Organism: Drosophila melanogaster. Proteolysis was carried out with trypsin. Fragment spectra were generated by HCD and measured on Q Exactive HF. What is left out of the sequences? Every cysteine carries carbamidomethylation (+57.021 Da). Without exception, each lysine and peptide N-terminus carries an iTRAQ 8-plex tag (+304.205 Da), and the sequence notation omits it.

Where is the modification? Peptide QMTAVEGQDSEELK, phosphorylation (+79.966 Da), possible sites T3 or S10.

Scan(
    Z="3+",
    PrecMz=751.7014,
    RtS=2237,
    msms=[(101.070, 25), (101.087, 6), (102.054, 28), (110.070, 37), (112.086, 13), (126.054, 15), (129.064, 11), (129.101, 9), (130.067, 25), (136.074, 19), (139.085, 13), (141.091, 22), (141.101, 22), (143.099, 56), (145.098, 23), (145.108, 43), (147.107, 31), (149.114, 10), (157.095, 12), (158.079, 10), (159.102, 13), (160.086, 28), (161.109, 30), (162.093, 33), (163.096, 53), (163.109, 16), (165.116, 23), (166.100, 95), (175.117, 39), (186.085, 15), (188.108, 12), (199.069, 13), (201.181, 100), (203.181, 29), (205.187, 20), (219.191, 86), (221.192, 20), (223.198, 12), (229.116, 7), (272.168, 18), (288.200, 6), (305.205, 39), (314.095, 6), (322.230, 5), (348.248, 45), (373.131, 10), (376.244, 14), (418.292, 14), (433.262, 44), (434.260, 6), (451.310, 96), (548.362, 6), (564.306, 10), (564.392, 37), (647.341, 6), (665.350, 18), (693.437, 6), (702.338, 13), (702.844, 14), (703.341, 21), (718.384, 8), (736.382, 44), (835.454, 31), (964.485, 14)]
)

Take b(3) at 665.350, b(4) at 736.382 and b(5) at 835.454: this evidence fits S10 and not T3. The site is S10, and the peptide is written QMTAVEGQDS[Phospho]EELK.

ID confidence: 99%
Interpreted peaks:
- imm Q, 101.07
- imm E, 102.05
- b(1), 433.26
- y(1), 451.31
- b(2), 564.31
- y(2), 564.39
- b(3)-H2O, 647.34
- b(3), 665.35
- y(3), 693.44
- b(4)-H2O, 718.38
- b(4), 736.38
- b(5), 835.45
- b(6), 964.49